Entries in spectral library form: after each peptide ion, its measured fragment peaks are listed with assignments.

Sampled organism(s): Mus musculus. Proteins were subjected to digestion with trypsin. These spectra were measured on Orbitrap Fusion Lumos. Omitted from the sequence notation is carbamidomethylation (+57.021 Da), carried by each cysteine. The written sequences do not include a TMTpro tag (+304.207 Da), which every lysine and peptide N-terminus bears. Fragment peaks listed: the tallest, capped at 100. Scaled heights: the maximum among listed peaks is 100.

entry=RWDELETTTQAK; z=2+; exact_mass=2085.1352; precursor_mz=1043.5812
m/z интенсивность отнесение
762.4246 100 b3
1931.0511 43
230.1710 42
451.3221 36 y1
1932.0273 30
1133.5979 28 b6
891.4661 27 b4
461.3187 24 b1
1653.8529 21
522.3587 21 y2
745.4014 20 b3-NH3
1929.9985 18
305.2164 18
763.4165 14
1913.9869 14
1607.8240 14 y11-H2O
1034.5558 13 prec-H2O++
874.4315 13 b4-NH3
1105.5894 13 a6
664.4164 12
1408.7211 11
1924.9867 11
1536.7808 11
863.4637 10 a4
690.4284 10
751.4604 10 y4
419.2932 10
1116.5515 9 b6-NH3
1564.7863 9 b10
953.5505 9 y6
987.5244 8 b5-NH3
650.4119 8 y3
388.2867 8
647.3928 8 b2
1021.5621 7
1912.9973 7
444.2892 7
233.1808 7
1217.5941 7 b7-NH3
1856.9955 6
1307.6940 6 y9-NH3
1004.5421 6 b5
1324.7229 6 y9
852.5093 6 y5
959.5344 6
1436.6959 5
1926.0383 5
1887.9734 5
1195.6635 5 y8
1492.7589 5
846.4421 5
633.3946 5 y3-NH3
976.5517 5 a5
1206.6204 5
248.1925 5
924.5172 5
1291.6606 4
1190.6320 4
138.0551 4
1392.7345 4
782.8977 4 b10++
1547.8263 4
1134.5719 4
619.4045 4 a2
1635.8300 4 b11
478.2766 4
418.3070 4
140.0266 3
//
Chance of being right: 99%

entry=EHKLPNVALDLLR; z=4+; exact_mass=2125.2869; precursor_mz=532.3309
m/z интенсивность отнесение
110.0718 100 H immonium
502.3161 79 b3++
434.2591 69 b1
388.2885 69
286.1633 66 b2++
305.2163 59 intact tag
175.1195 53 y1
700.4350 48 y6
558.8600 42 b4++
335.2119 41 b3+++
629.4014 39 y5
909.5154 38
212.1045 36 PN internal
401.2890 34 y3
908.5137 34
418.3027 33
1010.5991 32 y9
153.1035 31
913.5538 26 y8
799.5088 25 y7
451.3223 23
544.8620 21
120.0817 21
588.3492 19
516.3165 18 y4
325.8810 17
907.5070 17
372.9062 17 b4+++
229.1004 15
230.1725 15
433.2724 15
488.3199 15
443.2735 14 b6+++
167.0829 13
201.1059 13
580.3645 12
272.1651 12
184.1098 11 PN-CO internal
664.9153 11
116.0714 11
110.0805 10
571.3112 10 b2
405.3182 10
311.1732 10 PNV internal
232.1427 10
390.3080 9
304.2145 9
902.4908 9
849.5098 9
419.2461 9
136.0761 8
744.2857 8
719.9605 8
848.5026 8
924.5132 8
376.1702 8
809.4985 8
962.5788 8
325.5451 7
450.7641 7
428.2637 7
219.1509 7
102.8524 6
323.2296 6
379.6156 6
//
Chance of being right: 99%

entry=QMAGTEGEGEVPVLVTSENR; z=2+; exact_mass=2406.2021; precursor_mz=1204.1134
m/z интенсивность отнесение
433.2746 100 b1
1014.5600 77 y9
564.3174 59 b2
1299.6907 44 y12
175.1198 44 y1
635.3506 42 b3
606.2816 36 y5
1113.6324 36 y10
1294.6091 35 b10
230.1715 33
1485.7797 31 y14
405.2788 29 a1
289.1631 25 y2
818.4442 22 y7
922.4672 22 b6
692.3760 21 b4
705.3536 20 y6
305.2164 19 intact tag
1393.6787 19 b11
505.2395 17 y4
536.3207 16 a2
1195.6527 16
1108.5306 15 b8
310.2143 15 PVL internal
793.4250 13 b5
197.1297 12 VP internal
997.5409 12 y9-NH3
607.3620 12 a3
1165.5503 11 b9
979.5015 11 b7
272.1372 10 y2-NH3
409.2813 10 VPVL internal
641.2849 9
418.2094 9 y3
1300.6780 9
1843.9269 9 y18
1772.8750 8 y17
1486.7400 8
1266.5963 8 a10
1195.1230 8 prec-H2O++
173.1498 7
1365.6884 7
1276.5909 7 b10-H2O
1242.6667 7 y11
1182.1779 7
589.2691 6 y5-NH3
451.3222 6
1186.6361 6
233.1813 6
138.0554 6
726.3945 6
1114.6541 5
306.8134 5
229.3778 5
100.3550 5
405.7615 5
229.4177 5
239.3524 5
//
Chance of being right: 99%